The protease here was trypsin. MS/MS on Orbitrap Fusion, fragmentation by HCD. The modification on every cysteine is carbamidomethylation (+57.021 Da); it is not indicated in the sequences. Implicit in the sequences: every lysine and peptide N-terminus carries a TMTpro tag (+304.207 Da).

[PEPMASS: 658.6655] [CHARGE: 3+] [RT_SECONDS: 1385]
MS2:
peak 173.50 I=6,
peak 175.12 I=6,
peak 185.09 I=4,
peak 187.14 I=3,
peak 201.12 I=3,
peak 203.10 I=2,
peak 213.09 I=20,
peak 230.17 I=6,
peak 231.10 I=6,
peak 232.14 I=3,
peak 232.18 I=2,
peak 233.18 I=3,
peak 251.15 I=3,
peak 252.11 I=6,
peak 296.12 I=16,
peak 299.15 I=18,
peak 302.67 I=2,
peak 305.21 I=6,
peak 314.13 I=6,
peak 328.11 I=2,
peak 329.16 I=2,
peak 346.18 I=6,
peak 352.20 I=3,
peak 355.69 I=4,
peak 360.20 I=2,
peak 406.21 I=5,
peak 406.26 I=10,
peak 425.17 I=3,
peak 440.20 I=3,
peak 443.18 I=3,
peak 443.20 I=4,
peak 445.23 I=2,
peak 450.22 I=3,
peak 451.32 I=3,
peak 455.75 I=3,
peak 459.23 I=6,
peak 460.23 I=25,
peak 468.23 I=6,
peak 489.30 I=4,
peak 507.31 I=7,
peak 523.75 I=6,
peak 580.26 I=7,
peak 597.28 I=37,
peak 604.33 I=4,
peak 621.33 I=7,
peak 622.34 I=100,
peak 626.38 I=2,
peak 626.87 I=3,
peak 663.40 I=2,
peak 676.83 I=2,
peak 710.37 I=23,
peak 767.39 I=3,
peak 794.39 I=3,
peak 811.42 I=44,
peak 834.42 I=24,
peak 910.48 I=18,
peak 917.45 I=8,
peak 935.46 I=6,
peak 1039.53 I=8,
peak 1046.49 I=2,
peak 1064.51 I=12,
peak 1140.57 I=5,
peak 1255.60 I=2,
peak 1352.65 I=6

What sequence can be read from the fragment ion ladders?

Since the precursor at m/z 658.6655 has charge 3+, its neutral mass is 1972.975 Da.

y ions read from the C-terminal end; the starting point is water plus a proton (19.018):
y1 175.12: +156.10 = R
y2 232.14: +57.02 = G
y3 346.18: +114.04 = N
y4 460.23: +114.05 = N
y5 597.28: +137.05 = H
y6 710.37: +113.09 = L/I
y7 811.42: +101.05 = T
y8 910.48: +99.06 = V
y9 1039.53: +129.05 = E
y10 1140.57: +101.04 = T
y11 1255.60: +115.03 = D
y12 1352.65: +97.05 = P
The gap from the last y ion to the whole peptide (MH+) is 621.33, which corresponds to a mass that would fit M + W, after taking off the terminal +304.21

The b series goes from the N-terminus, and its starting value is a proton (1.007):
b1 406.26: +405.25 = T with the terminal +304.21
b2 507.31: +101.05 = T
b3 622.34: +115.03 = D
b5 834.42: +212.08 = a mass that would fit D + P
b6 935.46: +101.04 = T
b7 1064.51: +129.05 = E

With a calculated mass of 1972.977 Da, TTDPDTEVTLHNNGR is the matched peptide. Telling L from I takes more than these masses.

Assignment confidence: very high
Peaks accounted for:
- 175.12: y1
- 185.09: int(DP-CO)
- 201.12: int(VT)
- 203.10: int(TE-CO)
- 213.09: int(DP)
- 231.10: int(TE)
- 232.14: y2
- 251.15: int(LH)
- 252.11: int(HN)
- 296.12: int(TDP-H2O)
- 299.15: y5²⁺
- 305.21: intact tag
- 314.13: int(TDP)
- 328.11: int(DPD)
- 329.16: y3-NH3
- 346.18: y3
- 352.20: int(TLH)
- 355.69: y6²⁺
- 406.21: y7²⁺
- 406.26: b1
- 443.18: int(PDTE)
- 443.20: y4-NH3
- 455.75: y8²⁺
- 460.23: y4
- 489.30: b2-H2O
- 507.31: b2
- 580.26: y5-NH3
- 597.28: y5
- 604.33: b3-H2O
- 622.34: b3
- 676.83: y12²⁺
- 710.37: y6
- 794.39: y7-NH3
- 811.42: y7
- 834.42: b5
- 910.48: y8
- 917.45: b6-H2O
- 935.46: b6
- 1039.53: y9
- 1046.49: b7-H2O
- 1064.51: b7
- 1140.57: y10
- 1255.60: y11
- 1352.65: y12